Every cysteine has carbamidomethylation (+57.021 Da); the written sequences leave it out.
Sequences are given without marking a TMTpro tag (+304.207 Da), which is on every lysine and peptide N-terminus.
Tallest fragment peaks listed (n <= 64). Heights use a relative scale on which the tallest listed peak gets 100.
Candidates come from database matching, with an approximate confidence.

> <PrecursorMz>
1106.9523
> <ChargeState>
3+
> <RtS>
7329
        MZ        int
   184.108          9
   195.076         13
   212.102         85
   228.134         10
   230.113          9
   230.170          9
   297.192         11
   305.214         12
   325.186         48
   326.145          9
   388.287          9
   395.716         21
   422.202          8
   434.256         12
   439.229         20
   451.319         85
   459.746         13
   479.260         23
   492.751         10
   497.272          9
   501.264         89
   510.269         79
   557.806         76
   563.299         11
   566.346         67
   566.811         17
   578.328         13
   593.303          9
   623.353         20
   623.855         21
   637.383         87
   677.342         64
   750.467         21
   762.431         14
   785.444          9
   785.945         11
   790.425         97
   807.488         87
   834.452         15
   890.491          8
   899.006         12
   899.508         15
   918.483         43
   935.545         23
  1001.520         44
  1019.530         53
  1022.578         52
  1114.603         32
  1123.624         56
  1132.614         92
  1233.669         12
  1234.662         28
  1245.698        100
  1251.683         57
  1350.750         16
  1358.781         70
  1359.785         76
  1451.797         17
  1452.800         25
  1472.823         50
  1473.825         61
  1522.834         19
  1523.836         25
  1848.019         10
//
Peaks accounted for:
451.319  y1
566.346  y2
637.383  y3
750.467  y4
807.488  y5
935.545  y6
1022.578  y7
1123.624  y8
1251.683  y9
1350.750  y10
1451.797  y11
1522.834  y12
434.256  b1
563.299  b2
677.342  b3
790.425  b4
918.483  b5
1019.530  b6
1132.614  b7
1245.698  b8
1358.781  b9
1472.823  b10
1233.669  y9-H2O
1234.662  y9-NH3
1001.520  b6-H2O
1114.603  b7-H2O
762.431  a4
890.491  a5
184.108  int NP-CO
212.102  int NP
228.134  int NI
230.113  int QT
325.186  int INP
326.145  int NPN
439.229  int INPN
497.272  int PNIAT
305.214  intact tag
1359.785  b9 13C
1452.800  y11 13C
1473.825  b10 13C
1523.836  y12 13C
Peptide: EENIQTLLINPNIATVQTSQGLADK (near certain, 99%)
Molecular formula: C132[13C]14H246N34[15N]4O48
Share of listed intensity explained: 77%
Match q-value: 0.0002
From protein: Multifunctional protein CAD (CAD, P27708)
Location: 425-449

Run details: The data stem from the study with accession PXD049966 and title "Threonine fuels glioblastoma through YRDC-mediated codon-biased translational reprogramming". The sample was taken from Homo sapiens. Sample conditions: strain: GSC456; material: glioblastoma stem cells; health: glioblastoma; fraction: 04. Protease for the digest: trypsin. Which instrument and fragmentation? Orbitrap Fusion Lumos and HCD.